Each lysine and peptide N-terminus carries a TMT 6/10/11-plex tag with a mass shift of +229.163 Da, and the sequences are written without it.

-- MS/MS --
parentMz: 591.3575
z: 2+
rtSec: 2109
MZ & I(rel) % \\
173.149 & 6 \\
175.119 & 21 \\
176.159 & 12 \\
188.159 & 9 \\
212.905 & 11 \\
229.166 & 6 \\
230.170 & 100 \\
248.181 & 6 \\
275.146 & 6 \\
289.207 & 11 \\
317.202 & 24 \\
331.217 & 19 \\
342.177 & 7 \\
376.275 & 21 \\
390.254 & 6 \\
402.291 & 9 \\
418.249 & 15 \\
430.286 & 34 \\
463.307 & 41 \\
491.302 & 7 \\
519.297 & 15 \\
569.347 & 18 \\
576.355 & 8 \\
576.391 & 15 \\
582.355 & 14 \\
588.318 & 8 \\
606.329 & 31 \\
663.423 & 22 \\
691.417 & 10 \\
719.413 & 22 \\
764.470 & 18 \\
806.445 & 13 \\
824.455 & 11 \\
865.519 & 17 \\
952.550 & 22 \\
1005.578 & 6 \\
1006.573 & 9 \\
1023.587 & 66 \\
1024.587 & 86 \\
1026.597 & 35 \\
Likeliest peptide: STTSISK
Conf.: confident, 99%
Molecular formula: C45[13C]8H94N10[15N]2O17; Backbone bonds with an ion: 6 of 6; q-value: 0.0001; Precursor neutral mass: 1180.700 Da
Fragment matches: y1 (376.275) | y2 (463.307) | y3 (576.391) | y4 (663.423) | y5 (764.470) | y6 (865.519) | b1 (317.202) | b2 (418.249) | b3 (519.297) | b4 (606.329) | b5 (719.413) | b6 (806.445) | b4-H2O (588.318) | a1 (289.207) | a2 (390.254) | a3 (491.302) | a5 (691.417) | precursor-H2O++ (582.355) | whole tag (230.170)

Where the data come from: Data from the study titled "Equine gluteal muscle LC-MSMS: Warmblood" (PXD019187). Organism: Equus caballus. Experimental condition: strain: Warmblood; material: gluteus medius muscle; mixed groups: myofibrillar myopathy and control horses in one TMT10 set; extract: RIPA buffer protein extract, tryptic peptides. Digest: trypsin. The mass spectrometer was Q Exactive HF.